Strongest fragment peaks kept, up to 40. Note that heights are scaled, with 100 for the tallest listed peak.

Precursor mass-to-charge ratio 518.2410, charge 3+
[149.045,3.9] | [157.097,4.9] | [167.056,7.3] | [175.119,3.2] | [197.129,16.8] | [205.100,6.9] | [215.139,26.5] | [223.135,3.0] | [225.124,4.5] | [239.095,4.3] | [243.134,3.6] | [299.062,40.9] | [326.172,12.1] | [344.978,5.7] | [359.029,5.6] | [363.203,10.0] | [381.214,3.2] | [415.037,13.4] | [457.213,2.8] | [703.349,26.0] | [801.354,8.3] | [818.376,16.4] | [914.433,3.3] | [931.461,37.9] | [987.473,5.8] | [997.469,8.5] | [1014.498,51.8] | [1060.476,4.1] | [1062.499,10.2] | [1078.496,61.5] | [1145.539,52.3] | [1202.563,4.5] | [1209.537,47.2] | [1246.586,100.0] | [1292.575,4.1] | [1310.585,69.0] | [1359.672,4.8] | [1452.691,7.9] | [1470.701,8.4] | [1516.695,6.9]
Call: ELTMM[Oxidation]IDEENRR
Chance of being right: 98%
Other contenders: nothing close
PTMs: oxidation on M5
Calculated mass: 1551.7021 Da
Share of listed intensity explained: 76%
Protein match: Eukaryotic translation initiation factor 4 gamma 3 isoform X1 (LOC113495640, A0A7E5VPR5)
Location: 1130-1141
Organism: Trichoplusia ni
Measured neutral mass: 1551.701 Da
Order not shown by the fragments: E1-L2, N10-R11
Identified fragments: y1 175.119 | a2 215.139 | y3^2 223.135 | b2-18 225.124 | b2 243.134 | b3-18 326.172 | b4-18 457.213 | y5 703.349 | y6-17 801.354 | y6 818.376 | y7-17 914.433 | y7 931.461 | y8-64 1014.498 | y8-18 1060.476 | y8 1078.496 | y9-64 1145.539 | y9 1209.537 | y10-64 1246.586 | y10-18 1292.575 | y10 1310.585 | y11-64 1359.672

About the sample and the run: Species listed for the study: Spodoptera frugiperda and Trichoplusia ni. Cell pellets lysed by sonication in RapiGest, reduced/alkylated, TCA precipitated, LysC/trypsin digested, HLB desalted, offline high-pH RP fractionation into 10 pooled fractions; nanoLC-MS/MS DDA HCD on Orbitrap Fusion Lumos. Sample conditions: strain: High Five; material: cells; extract: tryptic peptides, high pH reversed-phase prefractionated; method: MaxQuant Andromeda peak list, HCD FTMS. The enzyme used for digestion was trypsin. These are deconvoluted peaks, so an ion of higher charge, the precursor included, can appear at its 1+ m/z.